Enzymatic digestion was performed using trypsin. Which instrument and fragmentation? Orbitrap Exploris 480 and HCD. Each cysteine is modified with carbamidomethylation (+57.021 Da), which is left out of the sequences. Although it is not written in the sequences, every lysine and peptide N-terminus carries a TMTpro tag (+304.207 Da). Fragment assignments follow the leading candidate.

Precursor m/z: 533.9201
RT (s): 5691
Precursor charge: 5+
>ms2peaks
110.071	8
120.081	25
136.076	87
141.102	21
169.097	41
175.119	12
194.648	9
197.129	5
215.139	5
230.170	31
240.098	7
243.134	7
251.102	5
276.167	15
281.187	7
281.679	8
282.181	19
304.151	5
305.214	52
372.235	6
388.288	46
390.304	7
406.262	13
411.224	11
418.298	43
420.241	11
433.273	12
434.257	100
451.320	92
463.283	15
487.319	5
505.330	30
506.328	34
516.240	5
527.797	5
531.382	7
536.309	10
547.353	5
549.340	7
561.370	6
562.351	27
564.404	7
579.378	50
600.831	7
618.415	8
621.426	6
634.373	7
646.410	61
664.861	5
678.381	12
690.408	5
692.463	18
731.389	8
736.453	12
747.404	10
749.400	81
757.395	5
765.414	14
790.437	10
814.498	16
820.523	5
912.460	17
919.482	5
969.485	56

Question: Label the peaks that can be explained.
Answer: 451.32: y1; 579.38: y2; 692.46: y3; 820.52: y4; 434.26: b1; 646.41: b3; 814.50: b5; 561.37: y2-H2O; 562.35: y2-NH3; 281.68: y2-NH3++; 406.26: a1; 505.33: a2; 618.42: a3; 282.18: LPA internal; 411.22: PALE internal; 690.41: KEQ internal; 790.44: ENNK internal; 305.21: intact tag

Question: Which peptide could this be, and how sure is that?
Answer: EVLPALENNKEQIQK
Confidence in the match: confident, 99%

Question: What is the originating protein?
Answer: Prefoldin subunit 2 (PFDN2, Q9UHV9), residues 85 to 99.

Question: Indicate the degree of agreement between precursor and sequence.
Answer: m/z calculated: 533.9199. Resulting error: +0.3 ppm.

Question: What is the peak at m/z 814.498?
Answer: The ion b5 accounts for m/z 814.498: the first 5 residues (EVLPA), charge 1+.

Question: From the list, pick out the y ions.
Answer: y1, y2, y3 and y4.